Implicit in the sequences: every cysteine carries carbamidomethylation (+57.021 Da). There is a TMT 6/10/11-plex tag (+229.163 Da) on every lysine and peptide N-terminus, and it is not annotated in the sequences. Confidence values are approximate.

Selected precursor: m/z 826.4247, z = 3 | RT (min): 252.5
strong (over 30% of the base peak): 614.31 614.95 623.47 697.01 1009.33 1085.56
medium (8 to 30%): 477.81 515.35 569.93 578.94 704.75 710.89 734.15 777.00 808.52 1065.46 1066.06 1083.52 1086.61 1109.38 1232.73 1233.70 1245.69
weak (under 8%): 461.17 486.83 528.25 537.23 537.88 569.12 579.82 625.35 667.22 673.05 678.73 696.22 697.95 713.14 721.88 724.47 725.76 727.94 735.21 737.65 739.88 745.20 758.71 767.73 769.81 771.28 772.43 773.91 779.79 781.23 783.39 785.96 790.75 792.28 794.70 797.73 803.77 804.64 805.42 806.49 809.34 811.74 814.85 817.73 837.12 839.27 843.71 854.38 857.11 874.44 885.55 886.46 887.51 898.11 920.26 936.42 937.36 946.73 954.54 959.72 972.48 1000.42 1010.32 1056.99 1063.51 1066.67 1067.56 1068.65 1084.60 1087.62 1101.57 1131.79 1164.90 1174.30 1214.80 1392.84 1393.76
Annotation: {"1085.56": "y10", "1232.73": "y11", "515.35": "b3", "972.48": "b7", "1245.69": "b10", "623.47": "b10(2+)", "697.01": "b11(2+)", "1009.33": "b17(2+)", "1065.46": "b18(2+)", "1109.38": "b19(2+)", "954.54": "b7-H2O", "614.31": "b10-H2O(2+)", "1086.61": "y10+i", "1233.70": "y11+i"}
Putative peptide: GEVPCTVTTAFPLDEAVLSEL
Assignment confidence: strong, 90%
Not ruled out: none
Modifications: only the fixed ones | Monoisotopic mass: 2476.2610 Da | Backbone bonds with an ion: 7 of 20 | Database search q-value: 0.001 | Neutral mass: 2476.252 Da | Order not shown by the fragments: G1-V3, P4-V7, T8-A10, P12-V17, E20-L21

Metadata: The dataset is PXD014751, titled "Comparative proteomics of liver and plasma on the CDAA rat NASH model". The sample derives from Rattus norvegicus. The sample: strain: Han Wistar (RjHan:WI); time: 12 weeks on diet; diet: CDAA and CSAA animals mixed in one TMT plex. The enzyme used for digestion was trypsin. Fragmentation by CID; spectra measured on Orbitrap Fusion Lumos. Fragment masses are of low resolution, good to about 0.5 m/z.